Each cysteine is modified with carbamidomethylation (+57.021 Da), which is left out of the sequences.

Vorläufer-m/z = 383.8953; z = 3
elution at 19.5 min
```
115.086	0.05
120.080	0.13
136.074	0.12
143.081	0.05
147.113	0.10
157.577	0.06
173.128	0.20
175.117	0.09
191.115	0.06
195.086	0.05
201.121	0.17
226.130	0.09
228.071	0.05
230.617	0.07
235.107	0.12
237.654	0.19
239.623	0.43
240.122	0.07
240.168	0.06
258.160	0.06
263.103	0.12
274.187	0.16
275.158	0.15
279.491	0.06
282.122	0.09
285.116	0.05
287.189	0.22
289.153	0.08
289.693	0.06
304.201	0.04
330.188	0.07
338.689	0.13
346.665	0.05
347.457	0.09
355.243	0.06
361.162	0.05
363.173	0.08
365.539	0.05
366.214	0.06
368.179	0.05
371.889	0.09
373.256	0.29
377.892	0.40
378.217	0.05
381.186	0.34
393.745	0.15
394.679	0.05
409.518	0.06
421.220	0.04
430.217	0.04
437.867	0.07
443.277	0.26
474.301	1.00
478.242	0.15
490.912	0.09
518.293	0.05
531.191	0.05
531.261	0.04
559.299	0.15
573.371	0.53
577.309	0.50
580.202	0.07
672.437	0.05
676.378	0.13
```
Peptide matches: unassigned
Precursor neutral mass: 1148.664 Da

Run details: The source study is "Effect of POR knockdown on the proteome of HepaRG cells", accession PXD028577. The sample is from Homo sapiens. Sample conditions: strain: HepaRG; material: differentiated HepaRG cells. Protease: trypsin. Tandem mass spectra were obtained on 6550 iFunnel Q-TOF LC/MS.